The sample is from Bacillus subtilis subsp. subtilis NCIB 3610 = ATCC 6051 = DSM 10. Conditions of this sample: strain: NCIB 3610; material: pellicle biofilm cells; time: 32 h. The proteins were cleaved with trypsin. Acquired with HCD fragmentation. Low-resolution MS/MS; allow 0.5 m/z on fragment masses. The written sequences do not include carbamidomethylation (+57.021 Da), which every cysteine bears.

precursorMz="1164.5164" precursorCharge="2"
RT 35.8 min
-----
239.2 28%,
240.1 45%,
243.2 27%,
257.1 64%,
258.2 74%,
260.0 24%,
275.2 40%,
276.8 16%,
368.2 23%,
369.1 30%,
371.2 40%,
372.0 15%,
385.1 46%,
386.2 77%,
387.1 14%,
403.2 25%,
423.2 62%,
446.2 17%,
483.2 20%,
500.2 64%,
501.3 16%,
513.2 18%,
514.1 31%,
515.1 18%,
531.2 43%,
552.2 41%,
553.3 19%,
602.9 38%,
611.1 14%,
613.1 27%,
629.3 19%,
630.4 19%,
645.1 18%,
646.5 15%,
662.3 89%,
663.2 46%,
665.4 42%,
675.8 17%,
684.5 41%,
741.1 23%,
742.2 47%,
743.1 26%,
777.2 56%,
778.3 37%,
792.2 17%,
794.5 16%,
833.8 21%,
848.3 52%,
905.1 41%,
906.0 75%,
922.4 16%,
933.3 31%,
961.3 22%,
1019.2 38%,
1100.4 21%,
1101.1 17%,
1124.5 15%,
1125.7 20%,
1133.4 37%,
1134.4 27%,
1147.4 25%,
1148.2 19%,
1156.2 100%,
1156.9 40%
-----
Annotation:
257.1 → y2-H2O
275.2 → y2
385.1 → y3-H2O
403.2 → y3
513.2 → y4-H2O
531.2 → y4
602.9 → b11 2+
662.3 → y5
663.2 → y5 13C
684.5 → b12 2+
777.2 → y6
833.8 → b15 2+
848.3 → y7
933.3 → b8
961.3 → y8
1124.5 → y9
1133.4 → b10
1134.4 → b10 13C
Proposed peptides: {"EGNMSREEAEAYLADMQQQK": "confident, 99%"}
Elemental formula: C94H150N28O37S2 | Mass error: +1.0 ppm | Explained intensity: 33% | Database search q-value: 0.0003 | Protein: Sulfite reductase [NADPH] flavoprotein alpha-component (cysJ, O32214) | Species: Bacillus subtilis | Order not fixed by the main ion series: E1-E8, A9-E10, Q19-K20